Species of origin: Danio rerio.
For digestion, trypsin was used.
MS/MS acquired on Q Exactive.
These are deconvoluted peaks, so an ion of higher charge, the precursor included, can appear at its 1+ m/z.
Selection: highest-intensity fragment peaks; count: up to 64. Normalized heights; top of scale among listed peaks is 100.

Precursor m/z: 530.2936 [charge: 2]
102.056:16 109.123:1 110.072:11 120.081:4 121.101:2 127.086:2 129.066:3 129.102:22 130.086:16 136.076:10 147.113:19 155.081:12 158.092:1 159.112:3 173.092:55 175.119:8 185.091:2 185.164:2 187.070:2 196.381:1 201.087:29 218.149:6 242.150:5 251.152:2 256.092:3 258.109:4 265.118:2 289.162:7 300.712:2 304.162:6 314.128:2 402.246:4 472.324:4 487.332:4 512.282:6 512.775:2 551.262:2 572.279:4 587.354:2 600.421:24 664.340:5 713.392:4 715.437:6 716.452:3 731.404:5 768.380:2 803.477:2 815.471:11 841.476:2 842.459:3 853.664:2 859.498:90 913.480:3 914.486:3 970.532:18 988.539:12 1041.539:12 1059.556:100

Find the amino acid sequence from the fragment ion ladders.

From precursor m/z 530.2936 and charge 2+, the neutral mass comes to 1058.573 Da.

y ladder, read from the C-terminal end, beginning with water plus a proton (19.018):
y1 147.113: +128.095 = K
y2 218.149: +71.036 = A
y4 487.332: +269.183 = a gap that may be L/I + R (this step gives no order)
y5 600.421: +113.089 = L/I
y6 715.437: +115.016 = D
y8 859.498: +144.061 = a gap that may be G + S (this step gives no order)
y9 988.539: +129.041 = E
The last y ion falls 71.04 short of MH+, which corresponds to A

Take a proton (1.007) as the start and read the b series from the N-terminus:
b2 201.087: +200.080 = a gap that may be A + E (this step gives no order)
b3 258.109: +57.022 = G
b? 913.480: +655.371 = an open gap
How far from the last b ion to MH+ minus water? 128.09 = K

From b 258.109, y 715.437 and the neutral mass: 87.04 = S

That gives AEGSDL[269.183]AK; these steps do not settle the rest. L is written for L/I.

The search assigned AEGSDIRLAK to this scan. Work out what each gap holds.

269.183 Da is RL, whose residues add up to 269.185.
The peptide's calculated mass is 1058.572 Da.

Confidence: 0.99
Fragment matches:
imm. E 102.056
y1-H2O 129.102
y1-NH3 130.086
y1 147.113
a2 173.092
internal EG 187.070
b2 201.087
y2 218.149
b3 258.109
y5 2+ 300.712
y4 487.332
y5 600.421
y6 715.437
y8-H2O 841.476
y8-NH3 842.459
y8 859.498
b9 913.480
y9-H2O 970.532
y9 988.539